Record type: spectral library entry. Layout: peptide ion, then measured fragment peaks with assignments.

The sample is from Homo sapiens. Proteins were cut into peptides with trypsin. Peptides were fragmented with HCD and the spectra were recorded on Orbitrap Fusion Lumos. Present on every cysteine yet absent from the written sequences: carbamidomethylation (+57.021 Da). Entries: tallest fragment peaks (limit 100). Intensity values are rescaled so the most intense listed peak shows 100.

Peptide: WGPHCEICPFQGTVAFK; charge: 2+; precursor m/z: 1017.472
* 159.091[8] (imm. W)
* 169.133[6]
* 171.076[23]
* 175.118[10]
* 217.133[11]
* 226.118[10]
* 235.119[12] (PH internal)
* 268.129[14]
* 269.124[9]
* 274.129[7]
* 276.170[9] (y2-18)
* 289.161[15]
* 292.140[11] (GPH internal)
* 294.181[56] (y2)
* 301.129[6]
* 364.165[13]
* 365.218[61] (y3)
* 373.187[30] (PFQ internal)
* 404.189[8]
* 464.286[23] (y4)
* 507.247[11]
* 513.244[9]
* 517.231[8]
* 524.191[7] (PHCE internal)
* 535.244[27]
* 565.332[8] (y5)
* 574.301[16]
* 610.255[11] (a5)
* 622.356[36] (y6)
* 628.771[7]
* 637.280[15] (PHCEI internal)
* 638.251[19] (b5)
* 642.768[9] (b10^2)
* 689.327[8]
* 706.797[13] (b11^2)
* 707.299[13] (b11^2+i)
* 726.299[10] (b12-18^2)
* 733.391[7] (y7-17)
* 735.310[10] (b12^2)
* 735.809[16] (b12^2+i)
* 739.296[12] (a6)
* 740.288[11]
* 750.413[10] (y7)
* 763.324[7]
* 767.292[32] (b6)
* 772.343[6]
* 776.827[18] (b13-18^2)
* 785.833[8] (b13^2)
* 797.308[13] (PHCEIC internal)
* 812.361[7]
* 818.884[8]
* 819.385[18]
* 826.861[9]
* 843.397[7]
* 852.381[14] (a7)
* 862.373[9] (b7-18)
* 867.410[22]
* 870.887[7] (b15^2)
* 880.376[50] (b7)
* 887.411[7] (y15-17^2)
* 895.921[26] (y15^2)
* 896.422[33] (y15^2+i)
* 905.483[12]
* 922.425[9]
* 936.418[6]
* 937.403[7]
* 949.401[10]
* 952.460[8]
* 989.464[7]
* 994.534[60] (y9)
* 999.950[6]
* 1000.451[13]
* 1008.465[15] (precursor-18^2)
* 1012.415[10] (a8)
* 1022.400[9] (b8-18)
* 1040.406[100] (b8)
* 1091.560[10]
* 1110.535[6]
* 1154.562[47] (y10)
* 1169.475[6]
* 1194.550[6]
* 1256.542[6]
* 1257.558[7]
* 1267.645[16] (y11)
* 1284.528[35] (b10)
* 1293.624[7]
* 1396.690[20] (y12)
* 1412.586[21] (b11)
* 1456.678[9]
* 1469.614[11] (b12)
* 1497.671[6]
* 1499.698[36]
* 1552.644[11] (b13-18)
* 1570.654[13] (b13)
* 1571.657[15] (b13+i)
* 1636.762[10]
* 1637.766[14]
* 1669.725[14] (b14)
* 1740.758[13] (b15)
* 1741.765[20] (b15+i)
Posterior probability: 0.95

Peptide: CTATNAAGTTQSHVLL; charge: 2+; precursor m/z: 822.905
* 136.075[16]
* 143.081[17] (AA internal)
* 153.066[10]
* 155.082[14] (TA-18 internal)
* 171.076[59]
* 173.092[11] (TA internal)
* 175.119[33]
* 182.081[11]
* 189.069[12]
* 225.099[10] (SH internal)
* 226.118[14]
* 230.059[11]
* 234.091[55] (a2)
* 237.134[14] (HV internal)
* 242.114[14]
* 244.075[43] (b2-18)
* 262.086[81] (b2)
* 287.135[20] (ATN internal)
* 289.096[18]
* 299.136[10]
* 315.112[76] (b3-18)
* 324.167[14] (SHV internal)
* 333.123[66] (b3)
* 338.183[16]
* 358.173[13] (ATNA internal)
* 416.160[35] (b4-18)
* 434.170[29] (b4)
* 437.251[9] (SHVL internal)
* 441.208[10]
* 481.313[27] (y4)
* 503.192[12]
* 510.233[11]
* 513.177[19]
* 530.203[13] (b5-18)
* 531.187[21] (b5-17)
* 541.226[10]
* 553.272[16]
* 568.346[21] (y5)
* 584.215[14]
* 594.260[12]
* 601.240[11] (b6-18)
* 602.225[39] (b6-17)
* 612.274[14]
* 619.250[26] (b6)
* 621.299[66]
* 633.765[10]
* 642.274[14] (b13-18^2)
* 654.321[11]
* 655.253[10]
* 655.316[9]
* 665.303[12]
* 673.264[11] (b7-17)
* 683.308[20]
* 691.810[10] (b14-18^2)
* 696.405[14] (y6)
* 711.342[57]
* 717.369[15]
* 754.357[9]
* 754.377[9]
* 782.380[60]
* 795.387[10]
* 797.376[14]
* 797.452[20] (y7)
* 804.362[9]
* 805.381[10]
* 853.412[34]
* 864.417[11]
* 865.424[11]
* 868.392[12]
* 895.462[32]
* 898.499[12] (y8)
* 939.464[10]
* 951.436[11]
* 955.520[94] (y9)
* 958.475[24]
* 962.435[14]
* 965.468[10]
* 966.484[30]
* 967.463[30]
* 969.444[12]
* 1008.545[10] (y10-18)
* 1024.961[17]
* 1026.557[100] (y10)
* 1028.078[13]
* 1033.969[20]
* 1040.481[15]
* 1068.507[20]
* 1080.539[19]
* 1097.592[51] (y11)
* 1125.498[12]
* 1126.501[20]
* 1139.541[15]
* 1181.591[15]
* 1194.618[13] (y12-17)
* 1211.637[49] (y12)
* 1252.623[14]
* 1312.683[50] (y13)
* 1366.703[9] (y14-17)
* 1368.601[11]
* 1383.719[38] (y14)
Posterior probability: 0.99

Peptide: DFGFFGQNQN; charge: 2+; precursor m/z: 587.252
* 120.081[53] (imm. F)
* 129.102[8]
* 130.065[5]
* 131.118[4]
* 132.077[4]
* 133.061[35] (y1)
* 136.076[16]
* 143.118[4]
* 147.113[6]
* 159.092[13]
* 166.086[14]
* 169.133[5]
* 171.113[4]
* 175.086[6]
* 175.119[3]
* 177.102[7] (FG-28 internal)
* 180.102[8]
* 183.113[4]
* 186.087[7] (GQ internal)
* 187.144[6]
* 197.129[5]
* 200.139[9]
* 201.123[6]
* 205.097[10] (FG internal)
* 207.113[21]
* 215.139[6]
* 226.082[9]
* 227.066[8]
* 235.108[100] (a2)
* 242.150[6]
* 243.109[31] (y2-18)
* 244.093[12] (y2-17)
* 253.118[7]
* 261.125[9]
* 263.103[48] (b2)
* 272.176[4]
* 283.104[4]
* 295.143[4] (FF internal)
* 300.130[7] (GQN internal)
* 307.145[4]
* 317.158[4]
* 320.124[75] (b3)
* 323.098[4]
* 333.156[10] (FGQ internal)
* 337.153[4]
* 340.125[12]
* 341.109[7]
* 352.166[11] (FGF internal)
* 358.136[18] (y3-17)
* 365.149[5]
* 375.162[15] (y3)
* 380.160[5]
* 383.157[5]
* 394.137[3]
* 402.235[5]
* 411.162[4]
* 421.186[3]
* 422.171[10]
* 428.189[9] (GQNQ internal)
* 430.172[4]
* 439.197[18] (a4)
* 447.199[8] (FGQN internal)
* 449.182[4] (b4-18)
* 464.224[4]
* 467.192[19] (b4)
* 492.135[5]
* 508.179[4]
* 509.161[5]
* 526.189[8]
* 541.203[5]
* 541.243[4]
* 543.216[8] (y5-17)
* 558.230[6]
* 559.250[7]
* 560.242[5] (y5)
* 569.231[4]
* 575.257[9]
* 582.307[5]
* 613.367[4]
* 614.259[7] (b5)
* 614.306[7]
* 634.261[4]
* 638.847[4]
* 656.232[4]
* 670.847[6]
* 672.279[5]
* 673.257[7]
* 690.283[8] (y6-17)
* 707.309[8] (y6)
* 743.430[5]
* 744.433[7]
* 763.887[7]
* 779.347[5]
* 799.337[3] (b7)
* 799.469[5]
* 800.391[10]
* 895.371[3] (b8-18)
* 913.475[8]
* 944.584[5]
* 946.535[7]
Posterior probability: 0.99

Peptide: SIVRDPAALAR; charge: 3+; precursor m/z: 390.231
* 110.071[10]
* 112.087[3] (imm. R-17)
* 114.066[3]
* 115.087[4]
* 116.071[3]
* 120.081[11]
* 127.087[4]
* 128.107[6]
* 129.102[14]
* 130.086[7]
* 136.076[16]
* 141.102[5] (PA-28 internal)
* 143.118[3]
* 147.113[15]
* 155.081[7]
* 157.134[5] (AL-28 internal)
* 158.092[8] (y1-17)
* 159.092[3]
* 159.113[2]
* 169.097[3] (PA internal)
* 171.076[4]
* 171.149[14]
* 173.128[100] (a2)
* 175.119[39] (y1)
* 185.128[5] (AL internal)
* 185.165[6]
* 186.124[3]
* 191.118[4]
* 193.097[3]
* 197.129[3]
* 199.144[8]
* 201.123[13] (b2)
* 204.134[16]
* 226.119[5]
* 229.129[12] (y2-17)
* 239.150[9]
* 240.134[2] (PAA internal)
* 246.156[16] (y2)
* 256.177[4] (VR internal)
* 260.197[2]
* 262.151[4]
* 274.187[5]
* 275.171[5]
* 286.164[5] (b5^2)
* 288.203[3]
* 298.188[4]
* 299.219[5]
* 322.188[3]
* 323.847[3]
* 326.698[4]
* 342.213[4] (y3-17)
* 345.192[5]
* 354.177[4]
* 359.240[23] (y3)
* 371.204[26] (VRD internal)
* 373.187[7]
* 387.272[5]
* 414.271[4]
* 419.224[3]
* 430.277[49] (y4)
* 435.251[7] (y8^2)
* 436.740[7]
* 442.241[7]
* 456.293[3] (b4)
* 458.309[11]
* 484.287[3] (y5-17)
* 484.785[99] (y9^2)
* 497.308[3]
* 499.335[4]
* 501.314[10] (y5)
* 510.308[3]
* 511.299[8]
* 539.293[8]
* 541.327[6] (y10^2)
* 553.309[3] (b5-18)
* 554.305[3]
* 561.306[5]
* 566.293[9]
* 571.320[30] (b5)
* 580.289[3]
* 582.336[3]
* 595.368[4]
* 598.367[36] (y6)
* 610.331[8]
* 612.346[9]
* 616.366[2]
* 652.387[10]
* 668.373[7] (b6)
* 683.383[12]
* 695.419[3]
* 711.415[7] (a7)
* 713.393[8] (y7)
* 723.414[7]
* 739.409[9] (b7)
* 766.456[5]
* 782.451[3] (a8)
* 794.451[5]
* 810.446[5] (b8)
* 815.452[3]
* 872.472[9]
Posterior probability: 0.99